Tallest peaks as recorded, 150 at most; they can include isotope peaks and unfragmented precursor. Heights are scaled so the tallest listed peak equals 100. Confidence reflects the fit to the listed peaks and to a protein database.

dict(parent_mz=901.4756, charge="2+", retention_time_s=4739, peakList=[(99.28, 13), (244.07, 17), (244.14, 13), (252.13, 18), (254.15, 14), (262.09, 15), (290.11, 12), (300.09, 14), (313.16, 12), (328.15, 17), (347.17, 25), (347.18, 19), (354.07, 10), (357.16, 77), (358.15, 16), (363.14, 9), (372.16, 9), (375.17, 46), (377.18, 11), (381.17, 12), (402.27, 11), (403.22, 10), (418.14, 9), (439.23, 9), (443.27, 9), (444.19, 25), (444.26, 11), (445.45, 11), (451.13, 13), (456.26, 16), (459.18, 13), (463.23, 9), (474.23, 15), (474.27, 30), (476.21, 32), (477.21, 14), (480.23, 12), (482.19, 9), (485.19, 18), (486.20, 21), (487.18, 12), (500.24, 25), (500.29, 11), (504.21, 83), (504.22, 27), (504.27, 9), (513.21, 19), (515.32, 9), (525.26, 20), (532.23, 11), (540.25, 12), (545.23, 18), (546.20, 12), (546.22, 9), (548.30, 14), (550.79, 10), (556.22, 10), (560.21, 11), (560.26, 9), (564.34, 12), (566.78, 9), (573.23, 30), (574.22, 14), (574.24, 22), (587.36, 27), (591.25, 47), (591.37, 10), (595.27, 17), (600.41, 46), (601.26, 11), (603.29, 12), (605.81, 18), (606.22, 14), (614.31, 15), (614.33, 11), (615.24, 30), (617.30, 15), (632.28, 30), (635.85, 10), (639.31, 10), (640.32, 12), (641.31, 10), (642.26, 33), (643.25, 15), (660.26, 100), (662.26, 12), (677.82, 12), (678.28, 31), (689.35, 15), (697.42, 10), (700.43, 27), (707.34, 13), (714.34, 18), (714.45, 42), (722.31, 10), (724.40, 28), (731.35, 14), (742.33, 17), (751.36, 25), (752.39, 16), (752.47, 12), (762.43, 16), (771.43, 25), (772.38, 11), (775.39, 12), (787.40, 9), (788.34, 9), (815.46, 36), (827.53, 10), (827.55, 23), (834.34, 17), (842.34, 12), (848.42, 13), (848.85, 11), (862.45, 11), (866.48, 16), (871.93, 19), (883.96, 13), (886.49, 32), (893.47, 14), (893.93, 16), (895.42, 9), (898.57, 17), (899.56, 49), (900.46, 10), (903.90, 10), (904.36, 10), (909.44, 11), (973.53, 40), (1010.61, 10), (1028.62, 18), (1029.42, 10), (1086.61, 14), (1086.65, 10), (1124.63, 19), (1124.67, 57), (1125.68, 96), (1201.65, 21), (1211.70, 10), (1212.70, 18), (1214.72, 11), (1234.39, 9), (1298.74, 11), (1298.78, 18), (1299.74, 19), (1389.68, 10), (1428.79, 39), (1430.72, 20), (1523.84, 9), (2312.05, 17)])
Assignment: C[Carbamidomethyl]TIESSPEALNNIILK (confidence 99%)
Chemical formula: C77H132N20O27S
Error: +4.2 ppm
Protein: L-type lectin-like domain-containing protein C4F6.05c (SPBC4F6.05c, O42707)
Organism: Schizosaccharomyces pombe
Precursor neutral mass: 1800.937 Da
Explained peaks: y5 = 600.41; y6 = 714.45; y7 = 827.55; y8 = 898.57; y10 = 1124.67; y11 = 1211.70; y12 = 1298.74; b2 = 262.09; b3 = 375.17; b4 = 504.21; b5 = 591.25; b6 = 678.28; b8 = 904.36; y6-17 = 697.42; y14-17 = 1523.84; b2-18 = 244.07; b3-18 = 357.16; b4-18 = 486.20; b5-18 = 573.23; b6-18 = 660.26; a3 = 347.18; PEALNN internal = 639.31; b5-18 13C = 574.24

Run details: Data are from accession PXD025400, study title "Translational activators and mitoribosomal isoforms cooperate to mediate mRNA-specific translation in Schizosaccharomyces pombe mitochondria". The sample derives from Schizosaccharomyces pombe 927. Sample conditions: material: mitochondria; extract: anti-cMyc immunoprecipitate. Enzyme used for proteolysis: trypsin. Tandem mass spectra were obtained on timsTOF Pro.